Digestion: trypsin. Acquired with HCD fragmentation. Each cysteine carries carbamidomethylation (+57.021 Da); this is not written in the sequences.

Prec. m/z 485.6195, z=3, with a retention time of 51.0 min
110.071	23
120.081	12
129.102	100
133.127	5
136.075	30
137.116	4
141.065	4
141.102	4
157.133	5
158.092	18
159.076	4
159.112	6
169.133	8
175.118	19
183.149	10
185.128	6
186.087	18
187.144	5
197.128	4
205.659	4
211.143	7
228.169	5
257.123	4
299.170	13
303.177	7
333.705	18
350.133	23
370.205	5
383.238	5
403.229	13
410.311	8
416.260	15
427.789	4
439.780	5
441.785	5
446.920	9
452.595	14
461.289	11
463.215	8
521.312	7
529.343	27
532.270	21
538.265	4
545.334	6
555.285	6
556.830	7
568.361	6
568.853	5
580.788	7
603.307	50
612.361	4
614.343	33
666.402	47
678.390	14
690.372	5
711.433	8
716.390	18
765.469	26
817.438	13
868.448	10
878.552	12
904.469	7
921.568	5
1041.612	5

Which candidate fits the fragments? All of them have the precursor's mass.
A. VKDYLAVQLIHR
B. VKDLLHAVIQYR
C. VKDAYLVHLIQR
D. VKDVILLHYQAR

(C)
The matched b and y ions number 10 for A, 5 for B, 17 for C and 5 for D.

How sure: confident
Peak identities:
175.118	y1
303.177	y2
416.260	y3
529.343	y4
666.402	y5
333.705	y5^2
765.469	y6
383.238	y6^2
878.552	y7
439.780	y7^2
1041.612	y8
521.312	y8^2
556.830	y9^2
614.343	y10^2
678.390	y11^2
452.595	y11^3
228.169	b2
690.372	b6
158.092	y1-NH3
211.143	b2-NH3
350.133	internal DAY
463.215	internal DAYL
110.071	H immonium
136.075	Y immonium